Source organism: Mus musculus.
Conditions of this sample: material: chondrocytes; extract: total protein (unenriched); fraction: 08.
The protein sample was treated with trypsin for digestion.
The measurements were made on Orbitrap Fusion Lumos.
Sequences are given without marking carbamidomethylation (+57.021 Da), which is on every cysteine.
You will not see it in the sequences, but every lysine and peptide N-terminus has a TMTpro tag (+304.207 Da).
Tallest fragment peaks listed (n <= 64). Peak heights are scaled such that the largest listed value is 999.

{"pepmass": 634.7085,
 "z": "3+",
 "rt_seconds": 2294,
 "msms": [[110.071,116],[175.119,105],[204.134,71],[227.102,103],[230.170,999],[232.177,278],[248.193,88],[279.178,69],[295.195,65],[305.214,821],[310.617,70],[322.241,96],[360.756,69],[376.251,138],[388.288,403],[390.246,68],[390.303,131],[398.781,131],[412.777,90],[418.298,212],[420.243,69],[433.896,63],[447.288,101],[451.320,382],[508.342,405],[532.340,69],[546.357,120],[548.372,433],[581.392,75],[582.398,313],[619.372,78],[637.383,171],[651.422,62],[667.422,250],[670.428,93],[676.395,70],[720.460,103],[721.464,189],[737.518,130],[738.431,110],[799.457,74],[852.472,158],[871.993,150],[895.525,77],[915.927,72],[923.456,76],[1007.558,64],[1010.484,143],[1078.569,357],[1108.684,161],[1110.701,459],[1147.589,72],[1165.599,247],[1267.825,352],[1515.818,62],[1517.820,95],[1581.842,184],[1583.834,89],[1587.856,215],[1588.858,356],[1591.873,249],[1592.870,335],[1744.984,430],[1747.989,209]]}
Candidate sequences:
- KSPENTEGK (prob. 99%)
Mods: only the fixed ones
Molecular formula: C64[13C]21H143N15[15N]6O26
Mass error: -0.2 ppm
Matched intensity: 25%
Protein: High mobility group nucleosome-binding domain-containing protein 3 (Hmgn3, Q9DCB1)
Taxon: Mus musculus
Measured neutral mass: 1901.104 Da
Order not fixed by the main ion series: P3-E4
Ions assigned: 305.214 cleaved tag, 508.342 y2, 451.320 y1, 1078.569 y7, 1165.599 y8, 637.383 y3, 852.472 y5, 737.518 b1, 738.431 y4, 412.777 b2++, 619.372 y3-H2O, 1147.589 y8-H2O